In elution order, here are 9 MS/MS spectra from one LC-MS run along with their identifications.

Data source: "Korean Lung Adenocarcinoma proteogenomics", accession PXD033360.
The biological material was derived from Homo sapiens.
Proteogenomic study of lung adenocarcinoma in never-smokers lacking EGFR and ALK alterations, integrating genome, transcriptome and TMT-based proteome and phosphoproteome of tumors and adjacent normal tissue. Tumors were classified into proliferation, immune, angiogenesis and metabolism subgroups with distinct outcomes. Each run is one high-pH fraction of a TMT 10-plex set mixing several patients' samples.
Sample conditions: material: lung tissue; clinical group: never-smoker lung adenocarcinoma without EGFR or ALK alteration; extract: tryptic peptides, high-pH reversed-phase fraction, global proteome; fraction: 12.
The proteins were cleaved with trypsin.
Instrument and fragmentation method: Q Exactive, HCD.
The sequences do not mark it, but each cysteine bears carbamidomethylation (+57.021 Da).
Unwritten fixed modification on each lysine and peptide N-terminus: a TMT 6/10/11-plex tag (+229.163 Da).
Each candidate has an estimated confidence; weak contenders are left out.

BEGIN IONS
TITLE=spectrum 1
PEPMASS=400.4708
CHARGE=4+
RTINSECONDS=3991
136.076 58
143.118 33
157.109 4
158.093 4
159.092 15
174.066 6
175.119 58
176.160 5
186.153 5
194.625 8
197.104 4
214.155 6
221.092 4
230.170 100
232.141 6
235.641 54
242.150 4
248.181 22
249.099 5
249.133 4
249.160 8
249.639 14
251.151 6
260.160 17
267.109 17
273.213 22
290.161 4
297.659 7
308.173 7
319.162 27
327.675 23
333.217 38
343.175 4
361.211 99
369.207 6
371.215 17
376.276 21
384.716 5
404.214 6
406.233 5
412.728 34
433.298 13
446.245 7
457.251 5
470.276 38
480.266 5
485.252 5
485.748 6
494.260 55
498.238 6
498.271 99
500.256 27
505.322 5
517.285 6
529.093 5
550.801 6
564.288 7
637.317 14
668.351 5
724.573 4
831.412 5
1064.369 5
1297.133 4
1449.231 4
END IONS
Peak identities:
y1 +R	175.119
y3^2 +GR	194.625
y4 +E	517.285
y5^2 +H	327.675
y7^2 +GL	412.728
y8^2 +Y	494.260
y9^2 +L	550.801
b1 +M	361.211
b2 +H	498.271
b2^2	249.639
b8^3	404.214
y1-H2O	157.109
y1-NH3	158.093
y3-NH3	371.215
y4-NH3	500.256
y5-NH3	637.317
y5-NH3^2	319.162
y8-H2O^2	485.252
y8-NH3^2	485.748
a1	333.217
a2	470.276
YG internal	221.092
HE-H2O internal	249.099
HL internal	251.151
HE internal	267.109
GLH internal	308.173
EGR internal	343.175
Imm-Y	136.076
tag ion	230.170
Peptide call: MHLYGLHEGRR at M+1 (99%)

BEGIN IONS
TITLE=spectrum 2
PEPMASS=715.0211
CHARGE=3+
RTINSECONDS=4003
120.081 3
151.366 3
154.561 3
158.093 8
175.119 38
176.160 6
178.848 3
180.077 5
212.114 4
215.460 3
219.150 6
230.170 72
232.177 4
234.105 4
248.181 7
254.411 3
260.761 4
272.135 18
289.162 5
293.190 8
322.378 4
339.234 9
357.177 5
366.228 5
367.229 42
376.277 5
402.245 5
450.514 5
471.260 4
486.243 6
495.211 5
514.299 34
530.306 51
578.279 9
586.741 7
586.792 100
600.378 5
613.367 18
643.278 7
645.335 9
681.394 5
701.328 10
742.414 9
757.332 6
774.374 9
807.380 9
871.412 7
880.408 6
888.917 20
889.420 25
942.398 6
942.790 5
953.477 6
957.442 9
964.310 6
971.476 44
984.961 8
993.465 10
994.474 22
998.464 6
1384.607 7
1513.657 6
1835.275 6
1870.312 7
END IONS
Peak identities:
y1 +R	175.119
y2 +N	289.162
y3 +I	402.245
y4 +Q	530.306
y5 +D	645.335
y6 +E	774.374
y10^2	586.792
y13^2 +GGD	701.328
y16^2 +FVE	888.917
b1 +H	367.229
b2 +F	514.299
b3 +V	613.367
b4 +E	742.414
b7 +GGD	971.476
b7^2	486.243
b13^2	807.380
b14^2 +Q	871.412
y1-NH3	158.093
y2-NH3	272.135
y10-NH3^2	578.279
y14-NH3	1513.657
y14-NH3^2	757.332
y16-NH3^2	880.408
b7-H2O	953.477
a1	339.234
DQI internal	357.177
Imm-F	120.081
tag ion	230.170
y16^2+i	889.420
Peptide call: HFVEGGDAGNREDQINR (99%)

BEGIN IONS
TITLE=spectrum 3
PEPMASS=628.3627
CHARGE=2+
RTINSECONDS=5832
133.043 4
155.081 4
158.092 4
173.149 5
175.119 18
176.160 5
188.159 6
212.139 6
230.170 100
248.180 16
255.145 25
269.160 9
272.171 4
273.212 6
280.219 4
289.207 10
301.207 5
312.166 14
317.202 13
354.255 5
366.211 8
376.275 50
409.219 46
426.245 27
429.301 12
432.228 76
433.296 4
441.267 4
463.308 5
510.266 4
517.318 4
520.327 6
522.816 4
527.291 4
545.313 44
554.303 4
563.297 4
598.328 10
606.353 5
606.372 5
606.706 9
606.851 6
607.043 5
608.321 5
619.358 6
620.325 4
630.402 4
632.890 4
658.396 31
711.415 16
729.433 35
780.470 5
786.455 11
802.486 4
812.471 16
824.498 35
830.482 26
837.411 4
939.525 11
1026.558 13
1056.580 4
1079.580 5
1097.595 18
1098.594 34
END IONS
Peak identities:
y1 +R	175.119
y2 +P	272.171
y4 +PG	426.245
y5 +T	527.291
y6 +A	598.328
y7 +I	711.415
y8 +I	824.498
y9 +D	939.525
b1 +S	317.202
b2 +D	432.228
b3 +I	545.313
b4 +I	658.396
b5 +A	729.433
b6 +T	830.482
y1-NH3	158.092
y2-NH3	255.145
y3-NH3	312.166
y4-NH3	409.219
y5-NH3	510.266
b6-H2O	812.471
a1	289.207
a3	517.318
a4	630.402
a6	802.486
precursor-H2O^2	619.358
PG internal	155.081
tag ion	230.170
Peptide call: SDIIATPGPR (99%)

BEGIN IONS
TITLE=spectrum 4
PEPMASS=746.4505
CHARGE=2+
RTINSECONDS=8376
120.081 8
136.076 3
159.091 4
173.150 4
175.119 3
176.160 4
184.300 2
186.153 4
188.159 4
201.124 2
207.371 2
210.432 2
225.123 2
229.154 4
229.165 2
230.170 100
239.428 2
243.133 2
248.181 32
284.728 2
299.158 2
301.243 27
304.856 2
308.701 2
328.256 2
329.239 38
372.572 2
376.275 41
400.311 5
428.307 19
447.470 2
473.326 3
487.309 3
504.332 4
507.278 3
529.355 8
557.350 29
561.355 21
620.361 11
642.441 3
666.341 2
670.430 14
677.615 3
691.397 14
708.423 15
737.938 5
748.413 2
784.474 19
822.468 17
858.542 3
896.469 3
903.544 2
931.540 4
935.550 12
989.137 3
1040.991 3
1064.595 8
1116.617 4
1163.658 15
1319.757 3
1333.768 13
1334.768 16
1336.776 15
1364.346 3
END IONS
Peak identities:
y1 +K	376.275
y2 +Q	504.332
y3 +G	561.355
y4 +F	708.423
y5 +N	822.468
y6 +L	935.550
y7 +E	1064.595
y8 +V	1163.658
b1 +V	329.239
b2 +V	428.307
b3 +E	557.350
b4 +L	670.430
b5 +N	784.474
b6 +F	931.540
b8 +GQ	1116.617
y2-NH3	487.309
y4-NH3	691.397
a1	301.243
a2	400.311
a3	529.355
a4	642.441
a6	903.544
precursor-NH3^2	737.938
EL-H2O internal	225.123
EL internal	243.133
Imm-F	120.081
tag ion	230.170
Peptide call: VVELNFGQK (99%)

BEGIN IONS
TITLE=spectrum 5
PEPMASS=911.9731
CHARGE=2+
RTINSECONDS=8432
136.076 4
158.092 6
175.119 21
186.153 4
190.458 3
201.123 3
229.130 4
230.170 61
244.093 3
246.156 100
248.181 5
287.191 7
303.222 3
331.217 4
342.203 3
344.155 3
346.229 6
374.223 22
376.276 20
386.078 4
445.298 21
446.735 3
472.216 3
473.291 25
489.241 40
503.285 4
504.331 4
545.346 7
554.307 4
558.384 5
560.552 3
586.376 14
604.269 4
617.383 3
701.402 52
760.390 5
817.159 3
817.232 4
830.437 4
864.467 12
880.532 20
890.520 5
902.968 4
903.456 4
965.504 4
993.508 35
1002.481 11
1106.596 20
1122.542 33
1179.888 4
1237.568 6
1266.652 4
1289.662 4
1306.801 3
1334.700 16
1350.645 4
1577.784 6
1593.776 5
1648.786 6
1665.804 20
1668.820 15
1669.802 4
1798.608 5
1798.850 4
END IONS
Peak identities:
y1 +R	175.119
y2 +A	246.156
y4 +QD	489.241
y5 +D	604.269
y7 +LI	830.437
y9 +YE	1122.542
y10 +D	1237.568
y11 +I	1350.645
b1 +G	287.191
b2 +S	374.223
b3 +V	473.291
b4 +I	586.376
b5 +D	701.402
b6 +Y	864.467
b7 +E	993.508
b8 +L	1106.596
b10 +ID	1334.700
b12 +QD	1577.784
y1-NH3	158.092
y2-NH3	229.130
y3-NH3	344.155
y4-NH3	472.216
a2	346.229
a3	445.298
a4	558.384
precursor-H2O^2	902.968
precursor-NH3^2	903.456
DQ internal	244.093
LID internal	342.203
Imm-Y	136.076
tag ion	230.170
Peptide call: GSVIDYELIDQDAR (99%)

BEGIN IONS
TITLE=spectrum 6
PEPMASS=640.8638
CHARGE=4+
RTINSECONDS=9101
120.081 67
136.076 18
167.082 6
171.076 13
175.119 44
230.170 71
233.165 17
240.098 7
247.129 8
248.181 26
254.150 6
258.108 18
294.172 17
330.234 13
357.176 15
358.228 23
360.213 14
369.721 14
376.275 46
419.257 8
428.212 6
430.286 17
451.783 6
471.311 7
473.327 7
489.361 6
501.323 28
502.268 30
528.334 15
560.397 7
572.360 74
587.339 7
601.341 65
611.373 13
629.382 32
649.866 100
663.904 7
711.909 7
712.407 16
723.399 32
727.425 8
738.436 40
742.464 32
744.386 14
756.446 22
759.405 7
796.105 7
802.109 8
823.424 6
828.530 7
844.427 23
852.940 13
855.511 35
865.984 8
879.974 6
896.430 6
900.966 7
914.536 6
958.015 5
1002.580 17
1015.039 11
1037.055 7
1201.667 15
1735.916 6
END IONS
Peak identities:
y1 +R	175.119
y4 +QQR	587.339
y4^2	294.172
y11^3	502.268
y13^2 +AE	852.940
b1 +Q	358.228
b2 +I	471.311
b3 +G	528.334
b4 +T	629.382
b5 +L	742.464
b11^2	727.425
b13^2 +YN	865.984
y11-NH3^2	744.386
y13-NH3^2	844.427
y14-NH3^2	900.966
b4-H2O	611.373
a1	330.234
NLE internal	357.176
Imm-Y	136.076
tag ion	230.170
Peptide call: QIGTLLAELREYNLEQQRR at M+1 (99%)

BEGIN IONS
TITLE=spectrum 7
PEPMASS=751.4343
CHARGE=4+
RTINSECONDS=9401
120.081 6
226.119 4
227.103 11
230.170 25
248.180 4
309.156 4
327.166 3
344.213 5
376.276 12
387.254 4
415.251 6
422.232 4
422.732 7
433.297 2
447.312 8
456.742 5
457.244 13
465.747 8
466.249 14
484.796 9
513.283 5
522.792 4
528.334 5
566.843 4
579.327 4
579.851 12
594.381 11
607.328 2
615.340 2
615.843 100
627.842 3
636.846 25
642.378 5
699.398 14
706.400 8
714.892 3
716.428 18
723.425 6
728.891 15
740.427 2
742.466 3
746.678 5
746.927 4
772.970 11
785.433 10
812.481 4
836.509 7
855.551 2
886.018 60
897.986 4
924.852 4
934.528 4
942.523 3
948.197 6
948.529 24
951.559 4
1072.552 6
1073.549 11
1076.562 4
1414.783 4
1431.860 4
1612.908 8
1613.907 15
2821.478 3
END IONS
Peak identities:
y1 +K	376.276
y2 +A	447.312
y3 +F	594.381
y4 +E	723.425
y5 +L	836.509
y10	1431.860
y10^2	716.428
y11^2 +I	772.970
y13^2 +PE	886.018
b1 +N	344.213
b2 +A	415.251
b3 +L	528.334
b4 +N	642.378
b5 +G	699.398
b6 +I	812.481
b7^2 +R	484.796
b9^2 +FD	615.843
b11^2 +PE	728.891
b12^2 +I	785.433
b14^2 +PQ	897.986
y4-NH3	706.400
y14-H2O^2	934.528
b7-NH3	951.559
b9-NH3^2	607.328
a2	387.254
precursor-NH3^4	746.678
PQ internal	226.119
PE internal	227.103
PQT-H2O internal	309.156
PQT internal	327.166
Imm-F	120.081
tag ion	230.170
precursor-NH3^4+i	746.927
Peptide call: NALNGIRFDPEIPQTLRLEFAK at M+2 (99%)

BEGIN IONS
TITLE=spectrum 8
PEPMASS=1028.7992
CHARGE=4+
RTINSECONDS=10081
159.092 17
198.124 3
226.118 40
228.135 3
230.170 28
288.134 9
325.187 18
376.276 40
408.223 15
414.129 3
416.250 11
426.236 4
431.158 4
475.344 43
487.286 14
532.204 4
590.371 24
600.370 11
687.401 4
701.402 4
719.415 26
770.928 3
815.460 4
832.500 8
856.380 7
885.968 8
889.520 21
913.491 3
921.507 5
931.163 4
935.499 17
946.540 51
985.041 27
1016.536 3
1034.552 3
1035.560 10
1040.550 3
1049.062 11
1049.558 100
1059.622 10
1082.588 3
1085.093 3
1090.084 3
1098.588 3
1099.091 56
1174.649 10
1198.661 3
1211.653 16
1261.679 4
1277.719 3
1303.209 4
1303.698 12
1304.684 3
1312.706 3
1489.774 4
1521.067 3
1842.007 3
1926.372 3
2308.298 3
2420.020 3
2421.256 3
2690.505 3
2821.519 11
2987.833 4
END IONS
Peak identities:
y1 +K	376.276
y2 +V	475.344
y3 +D	590.371
y4 +E	719.415
y5 +L	832.500
y6 +G	889.520
y7 +G	946.540
y8 +I	1059.622
y9 +D	1174.649
y10 +E	1303.698
y11 +W	1489.774
b1 +W	416.250
b2 +A	487.286
b3 +L	600.370
b4 +S	687.401
b5 +Q	815.460
b7 +SN	1016.536
b12^2	770.928
b14^2 +ET	885.968
b15^2 +V	935.499
b16^2 +V	985.041
b17^2 +E	1049.558
b18^2 +V	1099.091
b20^2 +PQ	1211.653
y4-H2O	701.402
b17-H2O^2	1040.550
b18-H2O^2	1090.084
PQ-CO internal	198.124
PQ internal	226.118
QV internal	228.135
TW internal	288.134
VPQ internal	325.187
PQVT internal	426.236
WED internal	431.158
TWED internal	532.204
Imm-W	159.092
tag ion	230.170
Peptide call: WALSQSNPSALRETVVEVPQVTWEDIGGLEDVK at M+1 (98%)

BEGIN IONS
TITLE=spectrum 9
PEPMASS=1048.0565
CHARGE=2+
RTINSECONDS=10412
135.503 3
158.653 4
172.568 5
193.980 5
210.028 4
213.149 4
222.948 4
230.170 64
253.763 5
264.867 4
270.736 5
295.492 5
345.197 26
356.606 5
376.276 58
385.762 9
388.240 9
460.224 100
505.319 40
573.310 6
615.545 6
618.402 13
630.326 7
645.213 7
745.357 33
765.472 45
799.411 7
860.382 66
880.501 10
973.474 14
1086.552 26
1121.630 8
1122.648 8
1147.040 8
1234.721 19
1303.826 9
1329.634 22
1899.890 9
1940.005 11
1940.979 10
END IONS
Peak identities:
y1 +K	376.276
y2 +E	505.319
y3 +I	618.402
y4 +F	765.472
y5 +D	880.501
y7 +LQ	1121.630
y8 +L	1234.721
b1 +D	345.197
b2 +D	460.224
b3 +L	573.310
b4 +G	630.326
b5 +D	745.357
b6 +D	860.382
b7 +L	973.474
b8 +L	1086.552
b10 +QD	1329.634
tag ion	230.170
Peptide call: DDLGDDLLQDFIEK at M+1 (99%)